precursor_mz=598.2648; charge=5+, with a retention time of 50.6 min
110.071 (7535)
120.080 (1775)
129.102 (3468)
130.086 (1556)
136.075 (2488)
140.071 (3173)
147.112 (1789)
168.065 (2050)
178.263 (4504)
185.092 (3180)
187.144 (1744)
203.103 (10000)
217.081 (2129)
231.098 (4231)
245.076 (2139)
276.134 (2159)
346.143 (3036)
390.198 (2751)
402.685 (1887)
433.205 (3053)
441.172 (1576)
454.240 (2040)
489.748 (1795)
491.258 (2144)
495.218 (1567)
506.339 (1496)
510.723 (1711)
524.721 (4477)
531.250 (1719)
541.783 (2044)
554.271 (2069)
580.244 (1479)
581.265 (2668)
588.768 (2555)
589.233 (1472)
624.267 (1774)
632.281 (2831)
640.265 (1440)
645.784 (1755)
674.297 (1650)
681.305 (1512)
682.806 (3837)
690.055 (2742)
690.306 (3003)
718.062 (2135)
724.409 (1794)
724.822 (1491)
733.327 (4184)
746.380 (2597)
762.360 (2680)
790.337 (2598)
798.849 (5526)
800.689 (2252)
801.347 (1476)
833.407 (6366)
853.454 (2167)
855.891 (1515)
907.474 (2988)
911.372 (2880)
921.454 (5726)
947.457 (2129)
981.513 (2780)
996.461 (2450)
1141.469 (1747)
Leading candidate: TEDEIHEDTAHLMTTSN(+0.98)NNSNNKNEK
Chance of being right: 75%
Alternatives: TEDEIHEDTAHLMTTSNN(+0.98)NSNNKNEK, 20%
Positional isomers that this scan does not fully resolve.
Assigned peaks (first sequence):
| m/z | ion |
|---|---|
| 110.07 | immonium H |
| 129.10 | y1-H2O |
| 130.09 | y1-NH3 |
| 147.11 | y1 |
| 203.10 | a2 |
| 217.08 | DT internal |
| 231.10 | b2 |
| 245.08 | ED internal |
| 390.20 | y3 |
| 495.22 | DEIH internal |
| 531.25 | y9(2+) |
| 580.24 | y10-NH3(2+) |
| 588.77 | y10(2+) |
| 632.28 | y11(2+) |
| 674.30 | y12-NH3(2+) |
| 682.81 | y12(2+) |
| 724.82 | y13-NH3(2+) |
| 733.33 | y13(2+) |
| 746.38 | y6 |
| 790.34 | y14-NH3(2+) |
| 798.85 | y14(2+) |
| 800.69 | y21(3+) |
| 833.41 | y7 |
| 947.46 | y8 |
| 1141.47 | b10 |

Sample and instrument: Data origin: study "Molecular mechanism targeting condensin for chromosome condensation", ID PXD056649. Taxon: Saccharomyces cerevisiae. Recorded for this sample: material: recombinant full-length Sgo1 with condensin holo-complex; treatment: BS3 crosslinking; extract: gel band, GluC then trypsin digest. Proteins were cut into peptides with trypsin. Measured on Orbitrap Fusion Lumos.